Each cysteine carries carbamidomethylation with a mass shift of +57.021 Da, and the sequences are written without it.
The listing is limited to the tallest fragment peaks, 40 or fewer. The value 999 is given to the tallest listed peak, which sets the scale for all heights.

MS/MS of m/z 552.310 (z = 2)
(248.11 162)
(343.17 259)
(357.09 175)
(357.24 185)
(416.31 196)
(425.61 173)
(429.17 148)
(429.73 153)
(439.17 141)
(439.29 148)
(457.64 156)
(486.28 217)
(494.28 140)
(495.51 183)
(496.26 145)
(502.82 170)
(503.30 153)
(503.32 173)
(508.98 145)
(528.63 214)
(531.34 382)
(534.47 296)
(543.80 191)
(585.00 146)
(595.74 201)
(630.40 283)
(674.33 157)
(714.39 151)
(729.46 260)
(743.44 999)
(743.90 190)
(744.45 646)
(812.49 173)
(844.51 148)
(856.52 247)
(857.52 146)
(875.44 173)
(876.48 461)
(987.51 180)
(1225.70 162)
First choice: VQM(ox)VVDGVKL [secure]
Chemical formula: C48H86N12O15S; Calculated monoisotopic mass: 1102.6056 Da; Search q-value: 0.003; Protein's organism: Homo sapiens; Stretches of unproven order: G7-V8, K9-L10
Annotation:
mz,ion
416.31,y4
531.34,y5
630.40,y6
729.46,y7
876.48,y8
502.82,y9++
844.51,b8
987.51,y9-NH3
357.24,b3-H2O

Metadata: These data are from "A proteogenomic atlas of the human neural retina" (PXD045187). Source species: Homo sapiens. Experimental condition: material: neural retina; clinical group: healthy (no visual impairment). Cleaved with chymotrypsin. Run on timsTOF Pro 2. Fragment m/z values are accurate only to about 0.5.